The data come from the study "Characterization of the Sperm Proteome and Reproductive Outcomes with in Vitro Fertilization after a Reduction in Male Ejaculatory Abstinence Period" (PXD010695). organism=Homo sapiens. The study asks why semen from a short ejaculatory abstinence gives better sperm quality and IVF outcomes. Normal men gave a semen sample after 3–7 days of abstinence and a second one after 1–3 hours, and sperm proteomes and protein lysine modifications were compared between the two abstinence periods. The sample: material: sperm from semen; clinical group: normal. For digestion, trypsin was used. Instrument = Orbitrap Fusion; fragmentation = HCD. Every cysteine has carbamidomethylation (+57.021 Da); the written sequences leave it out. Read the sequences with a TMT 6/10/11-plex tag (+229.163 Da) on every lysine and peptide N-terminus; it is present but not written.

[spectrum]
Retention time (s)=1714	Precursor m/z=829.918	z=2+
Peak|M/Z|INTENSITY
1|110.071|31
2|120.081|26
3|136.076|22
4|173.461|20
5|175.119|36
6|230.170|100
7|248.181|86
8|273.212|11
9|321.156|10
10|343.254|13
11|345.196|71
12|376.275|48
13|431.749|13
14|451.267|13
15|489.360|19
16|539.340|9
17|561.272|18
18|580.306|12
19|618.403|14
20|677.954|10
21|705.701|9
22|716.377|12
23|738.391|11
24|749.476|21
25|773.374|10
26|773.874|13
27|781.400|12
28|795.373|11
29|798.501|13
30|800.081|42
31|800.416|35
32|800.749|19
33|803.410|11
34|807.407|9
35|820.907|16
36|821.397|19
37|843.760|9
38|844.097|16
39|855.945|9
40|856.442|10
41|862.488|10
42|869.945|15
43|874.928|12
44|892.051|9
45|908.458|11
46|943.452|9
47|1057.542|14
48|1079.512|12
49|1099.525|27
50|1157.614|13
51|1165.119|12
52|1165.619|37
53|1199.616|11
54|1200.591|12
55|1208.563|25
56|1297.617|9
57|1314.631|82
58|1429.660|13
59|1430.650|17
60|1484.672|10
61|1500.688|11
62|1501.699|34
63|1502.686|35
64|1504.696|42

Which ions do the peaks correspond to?
120.081: imm F
136.076: imm Y
175.119: y1
230.170: tag ion
321.156: y2-NH3
345.196: b1
451.267: y3
580.306: y4
716.377: b5
803.410: b6
820.907: parent-H2O++
821.397: parent-NH3++
943.452: y7
1079.512: b8
1200.591: y10
1208.563: b9
1314.631: y11

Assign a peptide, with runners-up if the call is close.
N(deam)NSGLSFEELYR, probability 0.99

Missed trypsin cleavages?
No missed cleavages.

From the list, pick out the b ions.
b1, b5, b6, b8 and b9.